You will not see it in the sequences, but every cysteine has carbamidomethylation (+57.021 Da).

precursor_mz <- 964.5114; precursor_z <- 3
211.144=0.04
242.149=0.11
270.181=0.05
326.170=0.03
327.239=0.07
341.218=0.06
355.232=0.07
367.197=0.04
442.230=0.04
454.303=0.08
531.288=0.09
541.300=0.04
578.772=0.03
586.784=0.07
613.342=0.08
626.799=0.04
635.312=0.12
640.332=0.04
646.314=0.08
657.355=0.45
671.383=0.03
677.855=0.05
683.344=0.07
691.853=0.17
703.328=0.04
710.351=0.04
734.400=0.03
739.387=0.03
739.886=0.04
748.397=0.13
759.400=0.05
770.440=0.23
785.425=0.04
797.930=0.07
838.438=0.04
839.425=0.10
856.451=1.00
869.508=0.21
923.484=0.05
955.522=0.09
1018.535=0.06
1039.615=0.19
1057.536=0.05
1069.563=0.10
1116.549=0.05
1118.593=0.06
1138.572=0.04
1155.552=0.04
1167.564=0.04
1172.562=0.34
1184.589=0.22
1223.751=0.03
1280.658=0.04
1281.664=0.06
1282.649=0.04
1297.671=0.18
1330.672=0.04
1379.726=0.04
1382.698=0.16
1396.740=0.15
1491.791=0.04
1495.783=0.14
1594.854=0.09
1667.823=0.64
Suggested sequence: IRGGSSLNASNDPLIVIDNVPIDNNGVK (secure)
PTMs: none
Molecular formula: C123H207N37O43
Calculated monoisotopic mass: 2890.5148 Da
Intensity explained: 41%
Species: Segatella baroniae
Order taken from the database: I1-L7, A9-N11, N24-K28
Interpreted peaks:
211.144=0.04 int. PL
242.149=0.11 ?
270.181=0.05 ?
326.170=0.03 int. DPL
327.239=0.07 ?
341.218=0.06 ?
355.232=0.07 ?
367.197=0.04 ?
442.230=0.04 int. VIDN
454.303=0.08 ?
531.288=0.09 y5
541.300=0.04 ?
578.772=0.03 ?
586.784=0.07 b12(2+)
613.342=0.08 ?
626.799=0.04 b13-17(2+)
635.312=0.12 b13(2+)
640.332=0.04 y12-18(2+)
646.314=0.08 y6
657.355=0.45 ?
671.383=0.03 b7
677.855=0.05 ?
683.344=0.07 b14-17(2+)
691.853=0.17 b14(2+)
703.328=0.04 ?
710.351=0.04 ?
734.400=0.03 ?
739.387=0.03 b15-18(2+)
739.886=0.04 b15-17(2+)
748.397=0.13 b15(2+)
759.400=0.05 y7
770.440=0.23 ?
785.425=0.04 b8
797.930=0.07 b16(2+)
838.438=0.04 ?
839.425=0.10 ?
856.451=1.00 ?
869.508=0.21 ?
923.484=0.05 ?
955.522=0.09 y9
1018.535=0.06 b20(2+)
1039.615=0.19 ?
1057.536=0.05 b11
1069.563=0.10 y10
1116.549=0.05 ?
1118.593=0.06 ?
1138.572=0.04 ?
1155.552=0.04 ?
1167.564=0.04 y11-17
1172.562=0.34 b12
1184.589=0.22 y11
1223.751=0.03 ?
1280.658=0.04 ?
1281.664=0.06 ?
1282.649=0.04 ?
1297.671=0.18 y12
1330.672=0.04 ?
1379.726=0.04 y13-17
1382.698=0.16 b14
1396.740=0.15 y13
1491.791=0.04 ?
1495.783=0.14 b15
1594.854=0.09 b16
1667.823=0.64 ?

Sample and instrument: The analysed material came from Segatella baroniae B14. Sample conditions: strain: B14; material: cells; medium: M2-B. Enzymatic digestion was performed using trypsin. Acquisition: HCD on Q Exactive HF.